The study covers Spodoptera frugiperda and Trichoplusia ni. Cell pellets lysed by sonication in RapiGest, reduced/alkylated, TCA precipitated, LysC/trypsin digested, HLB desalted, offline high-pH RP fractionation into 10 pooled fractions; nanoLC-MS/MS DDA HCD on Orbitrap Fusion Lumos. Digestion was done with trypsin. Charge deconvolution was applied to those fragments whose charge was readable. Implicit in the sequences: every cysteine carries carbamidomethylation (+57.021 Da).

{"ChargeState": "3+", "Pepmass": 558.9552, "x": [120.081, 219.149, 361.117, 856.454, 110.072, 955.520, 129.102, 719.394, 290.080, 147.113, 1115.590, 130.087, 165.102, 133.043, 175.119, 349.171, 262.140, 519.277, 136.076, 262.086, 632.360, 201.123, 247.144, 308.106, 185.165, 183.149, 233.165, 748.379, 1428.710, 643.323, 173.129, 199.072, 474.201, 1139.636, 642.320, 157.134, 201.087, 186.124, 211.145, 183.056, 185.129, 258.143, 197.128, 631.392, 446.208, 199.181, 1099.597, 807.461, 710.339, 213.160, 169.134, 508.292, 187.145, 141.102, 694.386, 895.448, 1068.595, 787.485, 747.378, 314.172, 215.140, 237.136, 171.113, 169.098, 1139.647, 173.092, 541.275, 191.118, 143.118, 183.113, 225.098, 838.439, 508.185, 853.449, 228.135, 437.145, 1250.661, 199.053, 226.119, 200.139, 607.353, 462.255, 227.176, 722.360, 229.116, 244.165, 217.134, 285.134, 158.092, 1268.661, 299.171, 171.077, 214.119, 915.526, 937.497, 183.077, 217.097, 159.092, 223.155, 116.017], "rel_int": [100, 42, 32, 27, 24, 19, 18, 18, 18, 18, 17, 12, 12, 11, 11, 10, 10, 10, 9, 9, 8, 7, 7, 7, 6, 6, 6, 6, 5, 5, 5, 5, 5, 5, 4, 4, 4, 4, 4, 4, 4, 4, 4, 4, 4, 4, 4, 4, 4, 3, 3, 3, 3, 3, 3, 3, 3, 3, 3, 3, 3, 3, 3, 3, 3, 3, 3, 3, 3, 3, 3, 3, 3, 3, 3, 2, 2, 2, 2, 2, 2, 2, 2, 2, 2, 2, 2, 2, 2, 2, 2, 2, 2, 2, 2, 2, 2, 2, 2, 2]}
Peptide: VFCEAIVHSLGLSDK, probability 0.99
Chemical formula: C74H119N19O23S; Mass error: -0.5 ppm; Cleavages seen: 12 of 14
Explained peaks: 147.113 is y1 | 262.140 is y2 | 349.171 is y3 | 462.255 is y4 | 519.277 is y5 | 632.360 is y6 | 719.394 is y7 | 856.454 is y8 | 955.520 is y9 | 1068.595 is y10 | 1139.647 is y11 | 1428.710 is y13 | 247.144 is b2 | 129.102 is y1-H2O | 130.087 is y1-NH3 | 838.439 is y8-H2O | 1250.661 is y12-H2O | 219.149 is a2 | 143.118 is internal LG-CO | 157.134 is internal AI-CO | 171.113 is internal LG | 173.092 is internal EA-CO | 173.129 is internal SL-CO | 183.077 is internal EA-H2O | 183.113 is internal SL-H2O | 185.129 is internal AI | 185.165 is internal IV-CO | 201.087 is internal EA | 201.123 is internal SL | 213.160 is internal IV | 225.098 is internal HS | 237.136 is internal VH | 258.143 is internal SLG | 262.086 is internal CE-CO | 290.080 is internal CE | 308.106 is internal FC | 314.172 is internal EAI | 361.117 is internal CEA | 437.145 is internal FCE | 474.201 is internal CEAI | 508.185 is internal FCEA | 110.072 is Imm-H | 120.081 is Imm-F | 133.043 is Imm-C(cam)